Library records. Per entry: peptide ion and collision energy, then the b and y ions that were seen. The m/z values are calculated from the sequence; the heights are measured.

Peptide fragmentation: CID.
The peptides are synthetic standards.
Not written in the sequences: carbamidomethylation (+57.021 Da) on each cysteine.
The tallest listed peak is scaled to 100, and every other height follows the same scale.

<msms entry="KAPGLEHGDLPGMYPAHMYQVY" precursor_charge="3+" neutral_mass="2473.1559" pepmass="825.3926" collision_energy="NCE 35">
<productMz>281.150 453.227 509.769 558.296 586.266 652.327 728.823 733.858 782.385 785.365 790.421 840.371 886.433 905.448 951.953 1008.461 1018.532 1033.485 1089.493 1097.514 1138.019 1147.048 1171.524 1172.606 1173.538 1303.646 1456.639</productMz>
<intensity>3 5 11 3 2 17 20 46 2 5 3 2 5 5 9 18 17 26 5 100 34 49 6 5 14 2 5</intensity>
<ann>"y2" "b9²⁺" "b10²⁺" "b11²⁺" "y9²⁺" "b13²⁺" "y12²⁺" "b14²⁺" "b15²⁺" "y13²⁺" "b8" "y6" "b17²⁺" "b9" "b18²⁺" "y8" "b10" "b19²⁺" "y19²⁺" "b20²⁺" "y20²⁺" "b21²⁺" "y9" "b12" "y21²⁺" "b13" "y12"</ann>
</msms>

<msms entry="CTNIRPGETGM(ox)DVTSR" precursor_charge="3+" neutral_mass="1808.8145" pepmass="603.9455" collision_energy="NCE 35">
<productMz>231.637 262.151 323.160 363.199 371.687 376.129 391.179 400.198 441.703 462.267 464.719 489.213 506.224 515.243 534.735 543.753 577.294 583.261 617.271 645.314 661.312 674.785 717.854 724.329 774.875 781.351 799.388 825.399 882.399 928.431 1029.478 1165.515</productMz>
<intensity>1 15 5 8 1 6 2 3 8 10 6 9 5 8 2 4 27 32 6 15 44 4 27 10 100 9 1 11 13 3 2 3</intensity>
<ann>"y4²⁺" "y2" "b5²⁺" "y3" "b6²⁺" "b3" "y7²⁺" "b7²⁺" "y8²⁺" "y4" "b8²⁺" "b4" "y9²⁺" "b9²⁺" "y10²⁺" "b10²⁺" "y5" "y11²⁺" "b11²⁺" "b5" "y12²⁺" "b12²⁺" "y13²⁺" "y6" "y14²⁺" "y7" "b7" "y15²⁺" "y8" "b8" "b9" "y11"</ann>
</msms>

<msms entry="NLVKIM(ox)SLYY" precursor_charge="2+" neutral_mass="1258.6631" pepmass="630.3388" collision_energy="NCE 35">
<productMz>182.081 228.134 284.694 327.203 345.145 401.728 455.298 458.229 467.241 516.775 539.802 545.261 568.382 573.317 692.296 715.417 802.449 805.380 915.533 933.475 1032.543 1078.597</productMz>
<intensity>5 13 5 22 69 2 3 21 2 14 96 23 9 7 6 31 7 6 100 38 47 31</intensity>
<ann>"y1" "b2" "b5²⁺" "b3" "y2" "b7²⁺" "b4" "y3" "y7²⁺" "y8²⁺" "b9²⁺" "y4" "b5" "y9²⁺" "y5" "b6" "b7" "y6" "b8" "y7" "y8" "b9"</ann>
</msms>

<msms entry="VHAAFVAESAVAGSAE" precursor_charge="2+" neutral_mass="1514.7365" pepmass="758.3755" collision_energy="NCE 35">
<productMz>219.098 237.135 306.130 308.172 363.151 379.209 434.188 456.732 492.251 526.277 533.257 541.785 577.304 604.294 605.814 625.346 649.330 684.849 691.326 696.383 708.841 820.368 825.425 891.405 912.457 983.495 990.474 1082.563 1137.542 1153.600 1210.621 1279.616 1297.654</productMz>
<intensity>3 1 3 2 11 2 37 1 6 16 16 9 11 8 13 25 31 22 17 16 2 8 27 17 20 26 6 100 2 50 13 2 11</intensity>
<ann>"y2" "b2" "y3" "b3" "y4" "b4" "y5" "b9²⁺" "b10²⁺" "b5" "y6" "b11²⁺" "b12²⁺" "y7" "b13²⁺" "b6" "b14²⁺" "b15²⁺" "y8" "b7" "y15²⁺" "y9" "b8" "y10" "b9" "b10" "y11" "b11" "y12" "b12" "b13" "y14" "b14"</ann>
</msms>

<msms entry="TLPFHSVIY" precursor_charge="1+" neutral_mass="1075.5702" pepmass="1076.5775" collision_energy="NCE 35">
<productMz>596.319 618.325 683.351 765.393 782.420 862.446 895.504</productMz>
<intensity>9 10 12 3 51 62 100</intensity>
<ann>"b5" "y5" "b6" "y6" "b7" "y7" "b8"</ann>
</msms>

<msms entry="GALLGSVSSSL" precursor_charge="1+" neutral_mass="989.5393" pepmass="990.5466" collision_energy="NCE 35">
<productMz>355.234 393.198 412.255 492.266 499.287 579.298 598.356 636.320 685.388 749.404 772.420 859.452 862.488 933.525</productMz>
<intensity>8 18 18 5 21 23 100 63 65 89 61 95 56 13</intensity>
<ann>"b4" "y4" "b5" "y5" "b6" "y6" "b7" "y7" "b8" "y8" "b9" "b10" "y9" "y10"</ann>
</msms>

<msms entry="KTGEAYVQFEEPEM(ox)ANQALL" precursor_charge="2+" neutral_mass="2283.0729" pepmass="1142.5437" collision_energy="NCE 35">
<productMz>416.214 487.251 558.325 629.362 650.314 749.383 776.397 863.885 877.441 905.440 920.907 984.936 1002.492 1020.454 1024.510 1076.996 1131.535 1153.552 1260.578 1282.595 1379.648 1407.646 1508.690 1535.705 1634.773 1655.726 1726.763 1797.836 1840.806 1868.874</productMz>
<intensity>2 4 2 1 11 29 2 1 29 1 3 14 78 37 24 61 7 18 11 100 1 20 7 18 7 6 7 3 5 1</intensity>
<ann>"b4" "b5" "y5" "y6" "b6" "b7" "y7" "b15²⁺" "b8" "y8" "b16²⁺" "b17²⁺" "y9" "b18²⁺" "b9" "b19²⁺" "y10" "b10" "y11" "b11" "b12" "y12" "b13" "y13" "y14" "b14" "b15" "y15" "b16" "y16"</ann>
</msms>

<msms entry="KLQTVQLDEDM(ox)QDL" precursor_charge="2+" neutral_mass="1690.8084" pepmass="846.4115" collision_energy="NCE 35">
<productMz>370.245 375.187 406.255 471.293 522.223 570.361 637.250 659.321 698.420 723.351 766.292 780.864 811.504 881.319 926.531 994.403 1055.573 1122.462 1170.600 1221.530 1317.635 1322.578 1445.694 1450.637</productMz>
<intensity>10 6 2 7 10 87 17 5 40 22 13 100 67 33 31 39 30 79 16 8 16 12 2 5</intensity>
<ann>"b3" "y3" "b7²⁺" "b4" "y4" "b5" "y5" "b11²⁺" "b6" "b12²⁺" "y6" "b13²⁺" "b7" "y7" "b8" "y8" "b9" "y9" "b10" "y10" "b11" "y11" "b12" "y12"</ann>
</msms>

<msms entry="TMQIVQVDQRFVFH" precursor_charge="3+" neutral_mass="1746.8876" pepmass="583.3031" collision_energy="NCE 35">
<productMz>233.095 303.145 361.154 417.224 474.238 524.272 573.307 588.301 600.314 637.836 694.378 701.365 758.407 796.916 823.927</productMz>
<intensity>4 2 4 7 7 6 10 1 1 29 19 1 100 4 2</intensity>
<ann>"b2" "y2" "b3" "y6²⁺" "b4" "y8²⁺" "b5" "y9²⁺" "b10²⁺" "y10²⁺" "y11²⁺" "b6" "y12²⁺" "b13²⁺" "y13²⁺"</ann>
</msms>